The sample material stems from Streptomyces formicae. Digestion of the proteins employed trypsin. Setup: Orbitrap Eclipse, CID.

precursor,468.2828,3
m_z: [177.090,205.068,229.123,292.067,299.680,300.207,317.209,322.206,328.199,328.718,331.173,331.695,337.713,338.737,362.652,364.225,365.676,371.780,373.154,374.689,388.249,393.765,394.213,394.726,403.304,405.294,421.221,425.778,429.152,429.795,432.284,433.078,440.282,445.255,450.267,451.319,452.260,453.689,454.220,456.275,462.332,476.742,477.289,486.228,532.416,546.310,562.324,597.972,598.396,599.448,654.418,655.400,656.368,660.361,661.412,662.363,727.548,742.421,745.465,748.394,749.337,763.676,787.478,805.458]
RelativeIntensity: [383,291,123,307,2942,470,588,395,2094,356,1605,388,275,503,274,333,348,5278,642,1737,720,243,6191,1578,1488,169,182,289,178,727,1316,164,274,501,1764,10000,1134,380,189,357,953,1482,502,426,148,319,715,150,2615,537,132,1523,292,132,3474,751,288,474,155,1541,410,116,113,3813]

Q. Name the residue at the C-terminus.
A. Lysine [K].

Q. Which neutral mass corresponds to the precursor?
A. 1401.827 Da, calculated as (m/z − 1.00728) × 3.

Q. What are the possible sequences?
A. [+304.2071]-AWVSGFK[+304.2071] 0.99

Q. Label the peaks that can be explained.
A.
  328.199 y3 2+
  451.319 y1
  562.324 b2
  598.396 y2
  655.400 y3
  661.412 b3
  742.421 y4
  805.458 b5

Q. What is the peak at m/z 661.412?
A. m/z 661.412 = b3; the first 3 residues (AWV), charge 1+.

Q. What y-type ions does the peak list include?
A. y1, y2, y3 and y4.